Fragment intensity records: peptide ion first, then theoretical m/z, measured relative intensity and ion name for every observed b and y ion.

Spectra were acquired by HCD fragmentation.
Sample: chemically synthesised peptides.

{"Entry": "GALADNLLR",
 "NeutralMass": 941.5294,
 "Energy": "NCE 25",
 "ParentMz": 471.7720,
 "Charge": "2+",
 "ms2": {"701.394": [1000, "y6"], "630.357": [660, "y5"], "407.743": [360, "y7^2"], "242.150": [330, "b3"], "814.478": [190, "y7"], "515.330": [150, "y4"], "129.066": [70, "b2"], "175.119": [70, "y1"], "288.203": [70, "y2"], "313.187": [70, "b4"], "401.287": [40, "y3"], "351.201": [10, "y6^2"], "428.214": [10, "b5"], "443.261": [10, "y8^2"]}}

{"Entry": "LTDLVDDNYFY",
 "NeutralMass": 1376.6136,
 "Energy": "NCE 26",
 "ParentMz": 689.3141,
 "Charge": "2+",
 "ms2": {"182.081": [1000, "y1"], "1049.479": [780, "b9"], "329.150": [600, "y2"], "886.415": [370, "b8"], "542.318": [200, "b5"], "330.166": [190, "b3"], "1196.547": [160, "b10"], "443.250": [140, "b4"], "215.139": [80, "b2"], "657.345": [60, "b6"], "772.372": [50, "b7"]}}

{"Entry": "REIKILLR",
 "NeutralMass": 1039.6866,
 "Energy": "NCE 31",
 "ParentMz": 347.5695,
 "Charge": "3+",
 "ms2": {"401.287": [1000, "y3"], "527.330": [720, "b4"], "286.151": [590, "b2"], "514.371": [590, "y4"], "175.119": [470, "y1"], "288.203": [360, "y2"], "399.235": [320, "b3"], "320.711": [80, "b5^2"], "642.466": [60, "y5"], "264.169": [20, "b4^2"]}}

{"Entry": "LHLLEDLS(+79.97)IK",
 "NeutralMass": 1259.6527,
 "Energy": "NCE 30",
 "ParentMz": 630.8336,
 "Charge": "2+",
 "ms2": {"251.150": [1000, "b2"], "364.234": [420, "b3"], "1010.517": [340, "y8"], "897.433": [160, "y7"], "574.292": [150, "y9^2"], "147.113": [100, "y1"], "721.388": [100, "b6"], "477.318": [60, "b4"], "540.279": [50, "y4"], "260.197": [40, "y2"], "427.195": [40, "y3"], "784.349": [40, "y6"], "834.472": [30, "b7"], "606.361": [20, "b5"], "655.306": [20, "y5"]}}